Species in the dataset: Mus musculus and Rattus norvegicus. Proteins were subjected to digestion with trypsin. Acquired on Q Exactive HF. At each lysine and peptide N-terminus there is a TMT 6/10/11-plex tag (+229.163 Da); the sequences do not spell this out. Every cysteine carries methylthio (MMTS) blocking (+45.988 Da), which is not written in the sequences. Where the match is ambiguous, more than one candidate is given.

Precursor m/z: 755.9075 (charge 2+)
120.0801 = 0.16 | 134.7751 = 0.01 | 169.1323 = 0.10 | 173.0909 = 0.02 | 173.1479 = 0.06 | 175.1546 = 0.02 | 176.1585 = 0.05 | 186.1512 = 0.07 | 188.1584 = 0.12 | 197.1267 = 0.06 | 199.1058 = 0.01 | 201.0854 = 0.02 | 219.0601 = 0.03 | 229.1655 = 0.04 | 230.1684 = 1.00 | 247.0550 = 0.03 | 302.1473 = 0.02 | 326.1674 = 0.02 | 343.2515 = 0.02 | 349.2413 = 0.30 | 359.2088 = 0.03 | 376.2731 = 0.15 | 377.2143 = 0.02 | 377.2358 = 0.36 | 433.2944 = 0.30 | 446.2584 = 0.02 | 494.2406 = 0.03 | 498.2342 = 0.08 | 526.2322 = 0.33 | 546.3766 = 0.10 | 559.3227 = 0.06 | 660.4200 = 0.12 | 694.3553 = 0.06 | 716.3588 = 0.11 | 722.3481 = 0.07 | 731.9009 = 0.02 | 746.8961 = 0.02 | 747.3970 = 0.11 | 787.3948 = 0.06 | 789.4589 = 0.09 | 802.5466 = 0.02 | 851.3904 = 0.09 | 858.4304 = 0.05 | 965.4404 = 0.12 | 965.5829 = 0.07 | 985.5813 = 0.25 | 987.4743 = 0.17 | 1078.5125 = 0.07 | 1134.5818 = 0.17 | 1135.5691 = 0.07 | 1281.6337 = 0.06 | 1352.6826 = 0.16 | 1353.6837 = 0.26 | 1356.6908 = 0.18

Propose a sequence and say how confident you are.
{"FCPVENIGK": 0.99}

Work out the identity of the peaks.
cleaved tag = 230.1684 | b1 = 377.2358 | b2 = 526.2322 | y2 = 433.2944 | a1 = 349.2413 | y7 = 985.5813 | y8 = 1134.5818 | immonium F = 120.0801 | y1 = 376.2731 | y4 = 660.4200 | b6 = 965.4404 | precursor-NH3++ = 747.3970 | int. PV-CO = 169.1323 | y3 = 546.3766 | b5 = 851.3904 | y5 = 789.4589 | a2 = 498.2342 | b4 = 722.3481 | b7 = 1078.5125 | int. PV = 197.1267 | a4 = 694.3553 | int. CP-CO = 219.0601 | int. CP = 247.0550 | precursor-H2O++ = 746.8961 | int. PVE = 326.1674

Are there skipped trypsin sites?
There are none.

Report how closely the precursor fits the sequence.
Calculation gives m/z 755.9117, hence an error of -5.6 ppm.

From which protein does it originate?
Mitochondrial-processing peptidase subunit alpha (Pmpca, P20069, Rattus norvegicus), residues 223 to 231.

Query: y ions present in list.
y1, y2, y3, y4, y5, y7 and y8.